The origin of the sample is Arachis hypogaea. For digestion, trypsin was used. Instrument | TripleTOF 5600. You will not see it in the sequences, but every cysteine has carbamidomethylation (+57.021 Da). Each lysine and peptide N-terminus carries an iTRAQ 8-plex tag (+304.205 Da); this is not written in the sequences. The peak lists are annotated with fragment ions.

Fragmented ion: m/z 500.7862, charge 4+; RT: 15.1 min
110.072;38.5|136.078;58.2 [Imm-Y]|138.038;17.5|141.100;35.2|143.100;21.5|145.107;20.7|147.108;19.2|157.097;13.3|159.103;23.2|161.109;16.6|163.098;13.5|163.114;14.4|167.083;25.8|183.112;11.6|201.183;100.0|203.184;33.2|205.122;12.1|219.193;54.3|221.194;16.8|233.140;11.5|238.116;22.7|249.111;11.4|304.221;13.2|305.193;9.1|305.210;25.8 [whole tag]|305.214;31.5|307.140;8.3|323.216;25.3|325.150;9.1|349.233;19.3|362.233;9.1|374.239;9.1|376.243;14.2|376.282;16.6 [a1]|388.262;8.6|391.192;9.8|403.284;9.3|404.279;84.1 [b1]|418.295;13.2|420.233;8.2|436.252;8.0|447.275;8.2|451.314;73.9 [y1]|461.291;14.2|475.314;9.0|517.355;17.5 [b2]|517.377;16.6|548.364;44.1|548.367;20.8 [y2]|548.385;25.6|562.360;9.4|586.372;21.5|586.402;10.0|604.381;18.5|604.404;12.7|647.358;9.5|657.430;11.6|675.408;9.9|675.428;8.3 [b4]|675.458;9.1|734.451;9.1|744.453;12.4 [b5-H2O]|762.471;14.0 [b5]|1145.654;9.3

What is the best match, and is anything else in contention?
1. VLSASPSAYSANPK - 90%

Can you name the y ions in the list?
y1 and y2.

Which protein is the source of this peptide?
Dolichyl-diphosphooligosaccharide--protein glycosyltransferase 48 kDa subunit (Ahy_B03g068147, A0A445A8R7), residues 198 to 211.

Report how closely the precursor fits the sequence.
A theoretical m/z of 500.7873 puts the error at -2.1 ppm.